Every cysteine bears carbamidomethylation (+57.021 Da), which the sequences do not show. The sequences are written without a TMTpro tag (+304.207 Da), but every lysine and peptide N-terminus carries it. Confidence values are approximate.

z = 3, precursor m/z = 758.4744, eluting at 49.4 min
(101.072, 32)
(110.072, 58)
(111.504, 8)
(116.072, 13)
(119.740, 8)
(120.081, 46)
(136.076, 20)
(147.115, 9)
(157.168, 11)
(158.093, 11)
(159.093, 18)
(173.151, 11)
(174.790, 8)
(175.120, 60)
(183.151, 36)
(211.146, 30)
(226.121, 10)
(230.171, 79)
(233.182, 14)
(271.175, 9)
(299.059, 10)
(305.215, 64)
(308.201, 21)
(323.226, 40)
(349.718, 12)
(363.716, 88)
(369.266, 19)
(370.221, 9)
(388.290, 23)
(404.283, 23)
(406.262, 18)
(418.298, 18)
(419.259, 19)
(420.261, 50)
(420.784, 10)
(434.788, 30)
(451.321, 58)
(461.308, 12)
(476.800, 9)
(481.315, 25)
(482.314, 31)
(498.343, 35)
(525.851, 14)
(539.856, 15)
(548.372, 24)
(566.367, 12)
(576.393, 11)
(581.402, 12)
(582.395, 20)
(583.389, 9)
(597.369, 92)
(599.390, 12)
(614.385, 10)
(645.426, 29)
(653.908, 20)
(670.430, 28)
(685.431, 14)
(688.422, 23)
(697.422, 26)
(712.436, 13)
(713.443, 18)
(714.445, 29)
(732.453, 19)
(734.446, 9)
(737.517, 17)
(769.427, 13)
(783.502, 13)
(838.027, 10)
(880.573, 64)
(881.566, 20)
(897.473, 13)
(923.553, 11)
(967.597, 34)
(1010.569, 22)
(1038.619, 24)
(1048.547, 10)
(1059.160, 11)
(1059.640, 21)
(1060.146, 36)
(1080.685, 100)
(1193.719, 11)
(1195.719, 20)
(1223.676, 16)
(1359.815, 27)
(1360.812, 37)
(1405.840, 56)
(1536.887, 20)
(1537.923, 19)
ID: KMPLDLSPLATPIIR 99%
Chemical formula: C92[13C]14H183N21[15N]4O26S
Calculated mass: 2272.3838 Da
Bond coverage: 11 of 14
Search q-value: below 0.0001
Observed mass: 2272.401 Da
Residues whose order the peaks leave open: P3-L4, P12-I14
Assignments: {"1080.685": "y10", "597.369": "b5^2", "880.573": "y8", "305.215": "tag ion", "175.120": "y1", "1405.840": "y13", "498.343": "y4", "967.597": "y9", "434.788": "b2^2", "670.430": "y6", "697.422": "b7^2", "481.315": "y4-17", "688.422": "b7-18^2", "1195.719": "y11", "653.908": "b6^2", "1536.887": "y14", "369.266": "b1^2", "737.517": "b1", "539.856": "b4^2", "783.502": "y7", "599.390": "y5", "158.093": "y1-17", "1193.719": "b5", "838.027": "b10^2", "271.175": "y2-17"}

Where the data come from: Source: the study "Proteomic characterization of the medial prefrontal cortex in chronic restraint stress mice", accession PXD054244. The sample under study is from Mus musculus. Experimental condition: material: medial prefrontal cortex. Protease used: trypsin. Analysis was carried out on Orbitrap Fusion Lumos.